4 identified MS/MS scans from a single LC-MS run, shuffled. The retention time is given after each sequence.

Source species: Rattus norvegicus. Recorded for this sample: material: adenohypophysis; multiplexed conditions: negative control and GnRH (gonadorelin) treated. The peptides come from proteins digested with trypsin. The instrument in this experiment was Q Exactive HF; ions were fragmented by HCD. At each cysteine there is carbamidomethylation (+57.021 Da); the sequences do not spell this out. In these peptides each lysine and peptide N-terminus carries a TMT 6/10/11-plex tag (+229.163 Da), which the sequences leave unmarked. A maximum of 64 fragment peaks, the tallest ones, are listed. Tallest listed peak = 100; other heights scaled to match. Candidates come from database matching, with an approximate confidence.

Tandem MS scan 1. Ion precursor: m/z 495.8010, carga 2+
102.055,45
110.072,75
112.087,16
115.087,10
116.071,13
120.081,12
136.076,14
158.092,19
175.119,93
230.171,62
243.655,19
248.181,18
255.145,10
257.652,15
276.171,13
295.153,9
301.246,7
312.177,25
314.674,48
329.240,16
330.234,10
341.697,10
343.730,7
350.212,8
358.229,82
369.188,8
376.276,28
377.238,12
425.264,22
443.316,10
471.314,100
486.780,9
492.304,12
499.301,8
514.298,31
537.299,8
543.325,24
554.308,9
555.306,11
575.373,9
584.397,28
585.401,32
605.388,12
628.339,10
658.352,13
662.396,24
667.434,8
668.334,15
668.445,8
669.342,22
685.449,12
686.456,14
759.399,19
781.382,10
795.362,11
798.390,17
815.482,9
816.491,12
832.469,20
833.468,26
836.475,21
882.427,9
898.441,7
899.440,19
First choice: VYLGPGR
Conf.: 90%
Peak labels:
112.087 → immonium R-NH3
136.076 → immonium Y
158.092 → y1-NH3
175.119 → y1
230.171 → cleaved tag
301.246 → a1
329.240 → b1
369.188 → y4-NH3
492.304 → b2
499.301 → y5
605.388 → b3
816.491 → b6
RT: 27.2 min

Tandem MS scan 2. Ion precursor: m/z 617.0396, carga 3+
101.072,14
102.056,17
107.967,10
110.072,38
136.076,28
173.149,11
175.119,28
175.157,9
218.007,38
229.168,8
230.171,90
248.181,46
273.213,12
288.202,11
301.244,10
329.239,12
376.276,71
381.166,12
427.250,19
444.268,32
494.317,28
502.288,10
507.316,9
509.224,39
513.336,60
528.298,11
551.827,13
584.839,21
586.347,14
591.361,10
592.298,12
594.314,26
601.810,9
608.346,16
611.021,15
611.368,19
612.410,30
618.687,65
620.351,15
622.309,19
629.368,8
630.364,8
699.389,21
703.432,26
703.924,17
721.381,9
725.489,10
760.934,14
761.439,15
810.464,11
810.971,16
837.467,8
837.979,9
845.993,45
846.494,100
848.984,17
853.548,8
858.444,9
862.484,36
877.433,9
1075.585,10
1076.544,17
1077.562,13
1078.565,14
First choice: VDSVKPSSSQK
Conf.: 99%
Peak labels:
101.072 → immonium Q
230.171 → cleaved tag
301.244 → a1
329.239 → b1
376.276 → y1
444.268 → b2
494.317 → b5 2+
586.347 → b7 2+
591.361 → y3
611.368 → prec-NH3 3+
630.364 → b4
703.432 → y9 2+
760.934 → y10 2+
761.439 → y10 2+ isotope
862.484 → y6
RT: 22.3 min

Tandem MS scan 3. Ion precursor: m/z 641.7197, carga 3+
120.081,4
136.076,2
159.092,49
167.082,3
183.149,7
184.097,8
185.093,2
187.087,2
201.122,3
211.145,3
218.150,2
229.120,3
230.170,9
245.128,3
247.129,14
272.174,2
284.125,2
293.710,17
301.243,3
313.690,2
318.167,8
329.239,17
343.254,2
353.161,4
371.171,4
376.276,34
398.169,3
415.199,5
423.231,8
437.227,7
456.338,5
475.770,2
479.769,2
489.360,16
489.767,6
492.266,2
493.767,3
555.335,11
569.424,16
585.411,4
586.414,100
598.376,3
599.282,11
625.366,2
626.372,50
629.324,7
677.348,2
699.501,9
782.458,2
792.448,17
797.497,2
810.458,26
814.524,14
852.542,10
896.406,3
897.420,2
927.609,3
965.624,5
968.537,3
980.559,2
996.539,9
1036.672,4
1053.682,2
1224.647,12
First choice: VPEAPSWLDLPIK
Conf.: 99%
Peak labels:
159.092 → immonium W
167.082 → internal-PS-H2O
183.149 → internal-LP-CO
185.093 → internal-PS
201.122 → internal-LD-CO
211.145 → internal-LP
229.120 → internal-LD
230.170 → cleaved tag
293.710 → y3 2+
301.243 → a1
329.239 → b1
353.161 → internal-PSW-H2O
371.171 → internal-PSW
376.276 → y1
415.199 → internal-WLD
489.360 → y2
555.335 → b3
586.414 → y3
598.376 → a4
599.282 → internal-PSWLD
626.372 → b4
699.501 → y4
782.458 → a6
792.448 → b6-H2O
797.497 → y5-NH3
810.458 → b6
814.524 → y5
927.609 → y6
968.537 → a7
996.539 → b7
1224.647 → b9
RT: 52.3 min

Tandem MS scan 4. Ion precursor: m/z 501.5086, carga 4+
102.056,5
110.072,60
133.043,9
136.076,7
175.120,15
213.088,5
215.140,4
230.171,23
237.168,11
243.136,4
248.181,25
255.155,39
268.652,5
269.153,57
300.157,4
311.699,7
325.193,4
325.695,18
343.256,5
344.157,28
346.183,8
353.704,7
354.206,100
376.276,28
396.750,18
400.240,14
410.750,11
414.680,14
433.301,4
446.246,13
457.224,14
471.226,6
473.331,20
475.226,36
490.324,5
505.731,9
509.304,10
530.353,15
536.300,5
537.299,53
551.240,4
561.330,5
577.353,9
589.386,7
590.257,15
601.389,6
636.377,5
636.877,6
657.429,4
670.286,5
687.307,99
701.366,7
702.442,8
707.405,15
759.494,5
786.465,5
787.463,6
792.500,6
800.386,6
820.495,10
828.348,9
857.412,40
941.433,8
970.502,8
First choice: HCEDGICTVTAGPK
Conf.: 99%
Peak labels:
102.056 → immonium E
110.072 → immonium H
133.043 → immonium C(cam)
230.171 → cleaved tag
237.168 → y2 2+
376.276 → y1
414.680 → b5 2+
471.226 → b6 2+
473.331 → y2
530.353 → y3
551.240 → b7 2+
601.389 → y4
702.442 → y5
828.348 → b5
941.433 → b6
RT: 24.2 min